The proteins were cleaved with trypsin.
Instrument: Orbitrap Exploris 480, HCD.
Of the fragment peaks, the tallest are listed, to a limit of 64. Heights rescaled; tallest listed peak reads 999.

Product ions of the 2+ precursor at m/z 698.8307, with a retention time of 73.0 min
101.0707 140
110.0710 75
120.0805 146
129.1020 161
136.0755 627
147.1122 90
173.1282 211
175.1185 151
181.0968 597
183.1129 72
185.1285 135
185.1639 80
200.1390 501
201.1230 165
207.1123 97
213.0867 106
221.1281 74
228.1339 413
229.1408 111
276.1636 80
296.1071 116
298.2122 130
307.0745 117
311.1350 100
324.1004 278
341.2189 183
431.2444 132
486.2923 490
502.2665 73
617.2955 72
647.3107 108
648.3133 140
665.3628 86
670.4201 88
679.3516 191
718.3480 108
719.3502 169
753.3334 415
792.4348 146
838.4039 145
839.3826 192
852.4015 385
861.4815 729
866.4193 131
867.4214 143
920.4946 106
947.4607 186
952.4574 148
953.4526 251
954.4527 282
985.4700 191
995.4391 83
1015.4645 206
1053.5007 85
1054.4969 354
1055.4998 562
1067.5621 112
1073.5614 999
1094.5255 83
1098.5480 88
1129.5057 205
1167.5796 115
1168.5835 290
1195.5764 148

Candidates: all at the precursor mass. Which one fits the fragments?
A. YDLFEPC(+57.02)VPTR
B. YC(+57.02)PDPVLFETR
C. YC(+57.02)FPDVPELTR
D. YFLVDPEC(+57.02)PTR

B, YC(+57.02)PDPVLFETR. How many b and y ions match? 3 for A, 8 for B, 5 for C and 4 for D.

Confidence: 99%
Identified fragments: y1+ at 175.1185, y2+ at 276.1636, y5+ at 665.3628, y7+ at 861.4815, y7++ at 431.2444, y9+ at 1073.5614, y10++ at 617.2955, b2+ at 324.1004, a2+ at 296.1071, immonium F at 120.0805, immonium Y at 136.0755
Probably mixed in: NLLTSFAGESQAR [z=2] - b2+ at 228.1339, b3+ at 341.2189, y6+ at 647.3107, y7+ at 718.3480, y10+ at 1053.5007